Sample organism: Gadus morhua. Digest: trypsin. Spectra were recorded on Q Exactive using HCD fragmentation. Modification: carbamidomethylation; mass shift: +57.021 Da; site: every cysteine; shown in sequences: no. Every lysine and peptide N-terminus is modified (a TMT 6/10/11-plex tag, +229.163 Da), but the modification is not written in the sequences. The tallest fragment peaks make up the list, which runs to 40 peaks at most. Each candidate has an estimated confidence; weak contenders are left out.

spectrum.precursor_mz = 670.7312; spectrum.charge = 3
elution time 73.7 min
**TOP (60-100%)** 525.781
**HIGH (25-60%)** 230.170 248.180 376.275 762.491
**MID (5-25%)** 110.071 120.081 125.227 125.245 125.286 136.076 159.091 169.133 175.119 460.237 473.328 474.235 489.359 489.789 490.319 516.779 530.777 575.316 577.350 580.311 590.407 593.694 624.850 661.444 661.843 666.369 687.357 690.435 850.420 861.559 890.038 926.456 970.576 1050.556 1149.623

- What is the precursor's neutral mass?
  The value is 2009.172 Da, the product of (m/z − 1.00728) and 3.

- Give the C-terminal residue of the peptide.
  Lysine (K)

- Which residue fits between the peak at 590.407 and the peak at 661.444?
  The spacing comes out at 71.037. That corresponds to alanine (A), residue mass 71.037.

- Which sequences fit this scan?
  1) FRGPFTDVVTATLK	99%

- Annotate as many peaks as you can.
  376.275 y1
489.359 y2
590.407 y3
661.444 y4
762.491 y5
861.559 y6
1050.556 b7
525.781 b7²⁺
1149.623 b8
575.316 b8²⁺
624.850 b9²⁺
516.779 b7-H2O²⁺
666.369 b10-H2O²⁺
120.081 imm F
230.170 cleaved tag